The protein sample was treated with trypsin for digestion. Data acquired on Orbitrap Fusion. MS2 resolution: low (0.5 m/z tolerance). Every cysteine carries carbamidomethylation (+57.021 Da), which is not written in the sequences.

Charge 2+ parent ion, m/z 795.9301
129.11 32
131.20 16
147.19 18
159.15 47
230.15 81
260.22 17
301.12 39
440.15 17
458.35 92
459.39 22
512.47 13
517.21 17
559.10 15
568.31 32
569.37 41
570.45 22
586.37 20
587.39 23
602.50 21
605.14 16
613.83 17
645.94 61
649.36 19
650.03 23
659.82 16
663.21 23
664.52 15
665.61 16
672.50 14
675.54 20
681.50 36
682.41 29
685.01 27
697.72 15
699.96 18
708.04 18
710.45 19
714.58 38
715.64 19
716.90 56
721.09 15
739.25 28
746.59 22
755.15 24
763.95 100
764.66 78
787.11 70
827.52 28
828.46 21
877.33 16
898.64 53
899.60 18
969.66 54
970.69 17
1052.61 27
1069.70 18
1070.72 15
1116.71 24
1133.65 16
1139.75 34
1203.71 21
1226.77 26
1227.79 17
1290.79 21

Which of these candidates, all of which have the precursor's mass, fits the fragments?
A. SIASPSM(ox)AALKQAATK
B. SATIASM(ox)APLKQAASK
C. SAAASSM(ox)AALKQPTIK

C - SAAASSM(ox)AALKQPTIK. Ion matches (b and y): 4 for A, 4 for B and 22 for C.

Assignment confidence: very strong, 99%
Peak labels: 147.19 (y_1) | 260.22 (y_2) | 458.35 (y_4) | 586.37 (y_5) | 714.58 (y_6) | 827.52 (y_7) | 898.64 (y_8) | 969.66 (y_9) | 1116.71 (y_10) | 559.10 (y_10++) | 1203.71 (y_11) | 602.50 (y_11++) | 1290.79 (y_12) | 645.94 (y_12++) | 681.50 (y_13++) | 716.90 (y_14++) | 159.15 (b_2) | 230.15 (b_3) | 301.12 (b_4) | 877.33 (b_10) | 1133.65 (b_12) | 129.11 (y_1-H2O) | 569.37 (y_5-NH3) | 131.20 (a_2) | 787.11 (prec-H2O++) | 459.39 (y_4 isotope) | 715.64 (y_6 isotope) | 899.60 (y_8 isotope) | 970.69 (y_9 isotope)